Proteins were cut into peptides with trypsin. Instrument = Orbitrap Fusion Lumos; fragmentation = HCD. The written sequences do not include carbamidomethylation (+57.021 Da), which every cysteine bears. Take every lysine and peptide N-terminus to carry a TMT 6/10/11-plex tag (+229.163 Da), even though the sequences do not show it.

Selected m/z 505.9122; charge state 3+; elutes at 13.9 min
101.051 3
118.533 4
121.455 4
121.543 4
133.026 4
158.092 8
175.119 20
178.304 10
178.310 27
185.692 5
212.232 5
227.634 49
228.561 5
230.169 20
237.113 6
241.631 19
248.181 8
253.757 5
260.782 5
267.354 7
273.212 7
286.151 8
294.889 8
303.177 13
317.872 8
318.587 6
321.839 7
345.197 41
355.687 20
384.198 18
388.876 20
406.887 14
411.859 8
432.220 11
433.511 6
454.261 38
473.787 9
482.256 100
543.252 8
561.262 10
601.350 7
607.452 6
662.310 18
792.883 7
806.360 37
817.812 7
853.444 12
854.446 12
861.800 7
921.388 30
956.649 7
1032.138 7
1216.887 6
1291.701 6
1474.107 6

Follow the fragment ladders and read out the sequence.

Given a precursor m/z of 505.9122 and a charge of 3+, the neutral mass equals 1514.715 Da.

The y series is read from the C-terminus and starts from water plus a proton (19.018):
y1 175.119: +156.101 = R
y2 303.177: +128.058 = Q
y3 432.220: +129.043 = E
y4 561.262: +129.042 = E
y5 662.310: +101.048 = T
y7 806.360: +144.050 = a gap consistent with G + S
y8 921.388: +115.028 = D
Delta (MH+ - last y): 594.33 = a gap that this step does not resolve

The b-ion series, read from the N-terminus, with a start of 1.007 (one proton):
b1 345.197: +344.190 = D with the terminal +229.16
b2 482.256: +137.059 = H

Between the cleavages of b 482.256 and y 921.388, by the precursor mass: 113.09 = L/I

Partial sequence: DHLD[144.050 Da]TEEQR. Any L could be I.

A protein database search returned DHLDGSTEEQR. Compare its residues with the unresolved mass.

GS weighs 144.053, for the gap of 144.050.
Total: 1514.716 Da calculated, 1514.715 Da from the precursor.

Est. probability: 99%
Fragment ions: y1-NH3 at 158.092, y1 at 175.119, whole tag at 230.169, b2²⁺ at 241.631, y2-NH3 at 286.151, y2 at 303.177, b1 at 345.197, b4²⁺ at 355.687, b5²⁺ at 384.198, y3 at 432.220, a2 at 454.261, b2 at 482.256, y4-H2O at 543.252, y4 at 561.262, y5 at 662.310, y7 at 806.360, y8 at 921.388